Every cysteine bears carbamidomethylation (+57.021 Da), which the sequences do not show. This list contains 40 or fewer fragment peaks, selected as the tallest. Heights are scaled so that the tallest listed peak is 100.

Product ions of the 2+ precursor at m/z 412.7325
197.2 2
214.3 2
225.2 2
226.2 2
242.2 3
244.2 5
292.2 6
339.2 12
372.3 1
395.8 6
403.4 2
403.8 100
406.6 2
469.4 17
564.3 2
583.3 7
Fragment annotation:
| m/z | ion |
|---|---|
| 244.2 | y2 +PK |
| 372.3 | y3 +Q |
| 469.4 | y4 +P |
| 583.3 | y5 +N |
| 292.2 | y5++ |
| 242.2 | b2 +QI |
| 225.2 | b2-NH3 |
| 339.2 | b3-NH3 |
| 564.3 | b5-NH3 |
| 214.3 | a2 |
| 403.8 | p-H2O++ |
Match: QINPQPK
How sure: almost certain
Other contenders: none found
Modified residues: none
Theoretical neutral mass: 823.4552 Da
Intensity explained: 92%
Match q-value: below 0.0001
Neutral mass: 823.450 Da
Order taken from the database: Q1-I2, P6-K7

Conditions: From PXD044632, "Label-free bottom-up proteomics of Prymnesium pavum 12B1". The sample was prepared from Prymnesium parvum. Sample details: strain: 12B1; material: lyophilized cell pellet; extract: tryptic peptides (urea/SDS lysate). The peptides result from digestion with trypsin. Measured on Orbitrap Fusion (CID). Low-resolution MS/MS; allow 0.5 m/z on fragment masses.